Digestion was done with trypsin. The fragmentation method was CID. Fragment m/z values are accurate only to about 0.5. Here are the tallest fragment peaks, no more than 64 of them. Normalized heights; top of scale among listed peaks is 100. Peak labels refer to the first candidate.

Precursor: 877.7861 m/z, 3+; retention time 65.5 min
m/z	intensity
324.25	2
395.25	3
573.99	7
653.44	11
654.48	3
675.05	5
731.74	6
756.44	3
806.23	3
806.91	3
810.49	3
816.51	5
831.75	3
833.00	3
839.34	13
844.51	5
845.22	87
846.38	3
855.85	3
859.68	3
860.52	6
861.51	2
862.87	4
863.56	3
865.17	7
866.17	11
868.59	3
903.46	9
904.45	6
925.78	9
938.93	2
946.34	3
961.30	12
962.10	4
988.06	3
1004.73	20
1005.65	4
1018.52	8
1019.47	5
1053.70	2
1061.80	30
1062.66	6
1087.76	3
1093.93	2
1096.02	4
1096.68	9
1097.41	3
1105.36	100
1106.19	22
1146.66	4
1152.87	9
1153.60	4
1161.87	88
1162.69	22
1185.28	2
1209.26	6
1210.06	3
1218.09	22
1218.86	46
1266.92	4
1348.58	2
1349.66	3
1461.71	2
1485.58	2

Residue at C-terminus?
R, arginine.

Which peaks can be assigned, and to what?
573.99 (y9^2), 653.44 (y5), 654.48 (y5 isotope), 816.51 (y6), 831.75 (y14^2), 845.22 (y23^3), 865.17 (b17^2), 866.17 (y15-H2O^2), 903.46 (y7), 904.45 (y7 isotope), 925.78 (y16^2), 961.30 (y17^2), 1004.73 (y18^2), 1018.52 (y8), 1019.47 (y8 isotope), 1061.80 (y19^2), 1105.36 (y20^2), 1146.66 (y9), 1161.87 (y21^2), 1218.09 (y22^2), 1348.58 (y11), 1461.71 (y12)

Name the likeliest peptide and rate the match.
VPILSNSATSTVLSDKDSYPYFAR
Chance of being right: 99%